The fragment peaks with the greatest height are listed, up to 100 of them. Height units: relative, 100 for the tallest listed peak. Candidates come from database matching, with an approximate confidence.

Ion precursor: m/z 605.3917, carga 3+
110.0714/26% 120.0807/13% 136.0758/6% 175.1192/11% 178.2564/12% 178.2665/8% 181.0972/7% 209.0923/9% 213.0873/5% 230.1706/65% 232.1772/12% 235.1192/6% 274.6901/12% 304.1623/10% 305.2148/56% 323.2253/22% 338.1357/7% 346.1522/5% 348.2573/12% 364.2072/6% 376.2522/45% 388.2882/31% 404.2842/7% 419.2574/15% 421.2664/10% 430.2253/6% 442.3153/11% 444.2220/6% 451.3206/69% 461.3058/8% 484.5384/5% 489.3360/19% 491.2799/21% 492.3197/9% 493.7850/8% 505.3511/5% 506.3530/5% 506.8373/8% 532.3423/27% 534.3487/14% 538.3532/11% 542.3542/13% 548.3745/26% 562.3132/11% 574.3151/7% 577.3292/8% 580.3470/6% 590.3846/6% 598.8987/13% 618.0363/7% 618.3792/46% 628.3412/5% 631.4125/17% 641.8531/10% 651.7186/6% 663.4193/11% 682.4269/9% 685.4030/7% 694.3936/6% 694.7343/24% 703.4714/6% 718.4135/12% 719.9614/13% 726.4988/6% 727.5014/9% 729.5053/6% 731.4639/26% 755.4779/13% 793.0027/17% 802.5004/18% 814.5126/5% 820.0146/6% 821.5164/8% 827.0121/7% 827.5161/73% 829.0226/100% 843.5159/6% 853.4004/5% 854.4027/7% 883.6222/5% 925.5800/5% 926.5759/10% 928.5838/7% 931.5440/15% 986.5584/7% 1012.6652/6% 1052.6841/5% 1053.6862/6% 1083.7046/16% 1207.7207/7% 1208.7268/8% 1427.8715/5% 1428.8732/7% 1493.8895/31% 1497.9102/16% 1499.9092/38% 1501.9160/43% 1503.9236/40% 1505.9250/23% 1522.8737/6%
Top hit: (tmtpro)-ALEIAEK(tmtpro)K(tmtpro)
Probability correct: 99%
Formula: C64[13C]21H147N13[15N]6O22
Mass error: +2.1 ppm
Share of listed intensity explained: 28%
Backbone bonds with an ion: 7 of 7
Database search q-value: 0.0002
Source protein: Glycogen debranching enzyme (Agl, F8VPN4)
Protein positions: 1400-1407
Taxon: Mus musculus
Observed mass: 1813.153 Da
Fragment annotation:
y1 451.3206
y2 883.6222
y2^2 442.3153
y3 1012.6652
y3^2 506.8373
y4 1083.7046
y4^2 542.3542
y5^2 598.8987
y6^2 663.4193
y7^2 719.9614
b1 376.2522
b2 489.3360
b3 618.3792
b4 731.4639
b5 802.5004
b6 931.5440
b7^2 682.4269
a1 348.2573
a3 590.3846
a4 703.4714
tag ion 305.2148

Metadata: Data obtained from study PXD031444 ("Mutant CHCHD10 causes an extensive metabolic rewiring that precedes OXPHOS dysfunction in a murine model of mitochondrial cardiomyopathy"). The sample material stems from Mus musculus. Recorded for this sample: material: heart. Protein digestion was performed with trypsin. MS instrument: Orbitrap Fusion Lumos | fragmentation: HCD.